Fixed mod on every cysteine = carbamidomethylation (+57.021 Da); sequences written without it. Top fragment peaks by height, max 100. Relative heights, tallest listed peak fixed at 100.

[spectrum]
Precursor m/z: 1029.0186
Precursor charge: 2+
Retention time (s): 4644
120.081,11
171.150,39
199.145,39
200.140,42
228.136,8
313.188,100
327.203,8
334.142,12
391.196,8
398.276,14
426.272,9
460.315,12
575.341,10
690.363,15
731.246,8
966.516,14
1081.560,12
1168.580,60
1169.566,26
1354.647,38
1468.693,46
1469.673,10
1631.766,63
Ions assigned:
313.19: b3
1631.77: y13
1168.58: y10
1468.69: y12
200.14: internal NI-CO
171.15: a2
199.15: b2
1354.65: y11
690.36: y6
966.52: y8
398.28: a4
1081.56: y9
460.32: y4
575.34: y5
426.27: b4
228.14: internal NI
391.20: internal NIY
327.20: internal VNI
Peptide: VVNIYNWSDYIDDSILK - firm
Mass error: +3.6 ppm
Cleavages seen: 11 of 16
Protein match: Putrescine-binding periplasmic protein (BruAb1_1599, Q57BR1)
Protein positions: 30-46
Species: Brucella abortus
Observed mass: 2056.023 Da
Order not shown by the fragments: Y10-I11, S14-K17

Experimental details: Material from Brucella abortus was analysed. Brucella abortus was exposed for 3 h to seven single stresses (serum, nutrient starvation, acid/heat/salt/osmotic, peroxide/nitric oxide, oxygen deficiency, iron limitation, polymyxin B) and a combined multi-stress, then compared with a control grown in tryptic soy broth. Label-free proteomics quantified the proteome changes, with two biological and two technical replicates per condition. Experimental condition: strain: 104-M; material: cells. Cleavage enzyme: trypsin. The measurements were made on Q Exactive.